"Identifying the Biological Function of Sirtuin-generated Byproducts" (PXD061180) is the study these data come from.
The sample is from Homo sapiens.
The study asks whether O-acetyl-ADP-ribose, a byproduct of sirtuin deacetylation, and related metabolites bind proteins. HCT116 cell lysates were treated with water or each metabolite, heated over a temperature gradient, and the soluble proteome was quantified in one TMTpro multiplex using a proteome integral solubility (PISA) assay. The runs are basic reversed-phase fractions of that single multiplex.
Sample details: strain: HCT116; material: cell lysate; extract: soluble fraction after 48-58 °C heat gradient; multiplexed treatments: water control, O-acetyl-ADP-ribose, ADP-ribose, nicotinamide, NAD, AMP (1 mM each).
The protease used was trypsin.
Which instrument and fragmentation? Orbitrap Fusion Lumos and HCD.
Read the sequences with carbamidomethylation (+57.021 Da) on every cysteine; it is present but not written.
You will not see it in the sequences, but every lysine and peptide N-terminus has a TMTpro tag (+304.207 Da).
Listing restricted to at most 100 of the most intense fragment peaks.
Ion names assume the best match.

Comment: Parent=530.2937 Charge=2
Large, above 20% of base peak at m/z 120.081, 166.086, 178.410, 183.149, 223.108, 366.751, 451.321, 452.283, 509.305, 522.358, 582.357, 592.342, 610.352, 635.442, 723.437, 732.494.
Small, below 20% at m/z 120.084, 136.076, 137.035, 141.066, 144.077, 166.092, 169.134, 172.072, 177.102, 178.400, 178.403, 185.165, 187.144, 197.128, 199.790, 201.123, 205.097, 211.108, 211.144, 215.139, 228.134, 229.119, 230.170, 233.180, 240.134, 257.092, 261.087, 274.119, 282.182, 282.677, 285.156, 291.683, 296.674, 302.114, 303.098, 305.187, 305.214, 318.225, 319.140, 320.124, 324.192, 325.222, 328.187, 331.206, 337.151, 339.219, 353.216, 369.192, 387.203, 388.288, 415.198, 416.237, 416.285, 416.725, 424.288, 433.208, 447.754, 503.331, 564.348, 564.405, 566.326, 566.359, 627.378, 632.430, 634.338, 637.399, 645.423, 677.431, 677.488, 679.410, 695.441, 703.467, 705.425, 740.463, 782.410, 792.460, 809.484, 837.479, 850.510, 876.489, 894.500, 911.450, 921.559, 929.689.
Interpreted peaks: imm. F at 120.081, internal NG-CO at 144.077, y1 at 166.086, internal NG at 172.072, internal TL-CO at 187.144, internal TL-H2O at 197.128, y2-H2O at 205.097, internal TL at 215.139, y2 at 223.108, internal LN at 228.134, internal LNG at 285.156, intact tag at 305.214, y3-H2O at 319.140, y3-NH3 at 320.124, y3 at 337.151, a1 at 424.288, y4-NH3 at 433.208, b1 at 452.283, b2 at 509.305, a3 at 582.357, b3-H2O at 592.342, b3 at 610.352, a4 at 695.441, b4-H2O at 705.425, b4 at 723.437, a5 at 809.484, b5 at 837.479, b6-H2O at 876.489, b6 at 894.500
Best candidate: FGTLNGF (0.99)
PTMs: only the fixed ones
Monoisotopic mass: 1058.5721 Da
Mass error: +0.7 ppm
Bonds covered: 6 of 6
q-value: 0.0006
Termini: one end was not made by the enzyme
Stretches of unproven order: none